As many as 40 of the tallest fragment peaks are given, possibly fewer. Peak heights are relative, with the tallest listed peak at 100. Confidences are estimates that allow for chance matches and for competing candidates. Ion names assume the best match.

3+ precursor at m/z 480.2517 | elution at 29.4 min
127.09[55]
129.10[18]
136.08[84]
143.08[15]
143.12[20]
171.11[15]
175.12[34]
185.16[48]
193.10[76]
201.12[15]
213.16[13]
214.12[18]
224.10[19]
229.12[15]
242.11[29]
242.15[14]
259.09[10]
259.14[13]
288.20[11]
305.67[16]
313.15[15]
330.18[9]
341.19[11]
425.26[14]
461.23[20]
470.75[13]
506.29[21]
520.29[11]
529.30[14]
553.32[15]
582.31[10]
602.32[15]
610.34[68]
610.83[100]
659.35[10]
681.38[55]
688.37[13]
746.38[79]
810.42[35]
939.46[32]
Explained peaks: y1+ +R 175.12, y2+ +L 288.20, y3+ +H 425.26, y5+ +GA 553.32, y6+ +G 610.34, y6++ 305.67, y7+ +A 681.38, y7++ 341.19, y8+ +E 810.42, y9+ +E 939.46, b2+ +SK[+43.0058] 259.14, b3+ +A 330.18, y9-H2O++ 461.23, b2-NH3+ 242.11, b3-NH3+ 313.15, internal AAV 242.15
Plausible peptides:
1. SK[+43.0058]AAVEEAGGAHLR [90%]
Mods: carbamylation on K2; Formula: C59H99N21O21; Share of listed intensity explained: 36%; From protein: NAD+ dependent glutamate dehydrogenase (PTSG_03508, F2U5T7); Position in protein: 183-196; Residues the ladder does not order: S1-K2, A4-V5, G10-A11

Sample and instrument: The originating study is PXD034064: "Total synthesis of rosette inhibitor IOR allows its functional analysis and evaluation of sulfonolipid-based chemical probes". Protein digestion was performed with trypsin.